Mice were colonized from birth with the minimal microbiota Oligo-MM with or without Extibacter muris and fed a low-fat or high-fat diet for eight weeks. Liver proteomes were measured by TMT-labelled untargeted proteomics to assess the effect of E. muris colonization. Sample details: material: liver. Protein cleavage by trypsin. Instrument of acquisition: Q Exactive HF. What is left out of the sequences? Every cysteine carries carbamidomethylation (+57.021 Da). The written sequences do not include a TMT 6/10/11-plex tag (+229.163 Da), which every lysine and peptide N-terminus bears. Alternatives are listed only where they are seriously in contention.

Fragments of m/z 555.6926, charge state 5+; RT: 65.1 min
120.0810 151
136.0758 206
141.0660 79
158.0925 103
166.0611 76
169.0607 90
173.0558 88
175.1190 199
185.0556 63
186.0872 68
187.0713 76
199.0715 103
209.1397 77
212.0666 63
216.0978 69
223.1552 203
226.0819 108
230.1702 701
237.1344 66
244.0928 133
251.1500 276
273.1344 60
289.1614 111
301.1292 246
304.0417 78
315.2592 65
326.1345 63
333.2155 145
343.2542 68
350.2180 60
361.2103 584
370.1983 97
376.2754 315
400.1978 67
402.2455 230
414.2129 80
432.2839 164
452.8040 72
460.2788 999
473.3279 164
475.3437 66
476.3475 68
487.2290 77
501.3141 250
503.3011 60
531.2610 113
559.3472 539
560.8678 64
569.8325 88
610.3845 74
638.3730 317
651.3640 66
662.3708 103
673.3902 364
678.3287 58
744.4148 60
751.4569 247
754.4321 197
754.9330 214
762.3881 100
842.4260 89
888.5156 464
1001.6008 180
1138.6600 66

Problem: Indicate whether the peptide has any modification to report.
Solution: Negative.

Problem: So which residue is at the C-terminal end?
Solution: R, that is, arginine.

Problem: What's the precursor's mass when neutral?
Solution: Multiplying (m/z − 1.00728) by 5 gives a neutral mass of 2773.427 Da.

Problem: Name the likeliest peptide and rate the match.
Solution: MVVNEGADGGQSVYHIHLHVLGGR
Probability correct: 0.99

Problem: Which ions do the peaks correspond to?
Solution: 136.0758 = Y immonium, 158.0925 = y1-NH3, 169.0607 = EG-H2O internal, 173.0558 = DG internal, 175.1190 = y1, 186.0872 = GQ internal, 187.0713 = EG internal, 209.1397 = HV-CO internal, 216.0978 = QS internal, 223.1552 = HI-CO internal, 226.0819 = NE-H2O internal, 230.1702 = cleaved tag, 237.1344 = HV internal, 244.0928 = NE internal, 251.1500 = HI internal, 273.1344 = YH-CO internal, 289.1614 = y3, 301.1292 = YH internal, 333.2155 = a1, 350.2180 = LHV internal, 361.2103 = b1, 400.1978 = VYH internal, 402.2455 = y4, 414.2129 = YHI internal, 432.2839 = a2, 460.2788 = b2, 487.2290 = SVYH internal, 501.3141 = y5, 559.3472 = b3, 569.8325 = y10²⁺, 638.3730 = y6, 651.3640 = y11²⁺, 673.3902 = b4, 744.4148 = y13²⁺, 751.4569 = y7, 842.4260 = b6-NH3, 888.5156 = y8, 1001.6008 = y9, 1138.6600 = y10

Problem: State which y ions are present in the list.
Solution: y1, y3, y4, y5, y6, y7, y8, y9, y10, y11 and y13.